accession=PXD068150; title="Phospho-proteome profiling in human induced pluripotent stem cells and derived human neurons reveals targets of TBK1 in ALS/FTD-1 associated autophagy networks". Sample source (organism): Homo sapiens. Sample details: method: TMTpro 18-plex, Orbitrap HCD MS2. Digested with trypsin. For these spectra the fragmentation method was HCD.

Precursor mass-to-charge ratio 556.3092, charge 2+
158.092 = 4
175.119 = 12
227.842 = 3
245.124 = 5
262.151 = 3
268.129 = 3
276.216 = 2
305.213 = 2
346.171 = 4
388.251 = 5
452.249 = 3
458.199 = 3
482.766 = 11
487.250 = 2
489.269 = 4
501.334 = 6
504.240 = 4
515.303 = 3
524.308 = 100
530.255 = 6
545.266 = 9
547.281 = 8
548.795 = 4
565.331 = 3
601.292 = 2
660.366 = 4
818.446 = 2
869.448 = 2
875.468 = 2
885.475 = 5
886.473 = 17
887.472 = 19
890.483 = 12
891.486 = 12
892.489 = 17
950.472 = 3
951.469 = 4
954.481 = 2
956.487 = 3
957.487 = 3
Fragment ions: precursor-CH4SO 2+ at 524.308; y1 at 175.119; y5 at 547.281; b2-CH4SO at 501.334; y5-NH3 at 530.255; y2-NH3 at 245.124; y3-NH3 at 346.171; y1-NH3 at 158.092; y6 at 660.366; y2 at 262.151; b1 at 452.249; b2 at 565.331; whole tag at 305.213
Sequence: [TMTpro]-M[Oxidation]LPSTSR
Confidence in the match: 99%
Chemical formula: C40[13C]7H83N11[15N]2O15S | Calculated monoisotopic mass: 1110.6028 Da | Bond coverage: 4 of 6 | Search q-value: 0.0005 | Neutral mass: 1110.604 Da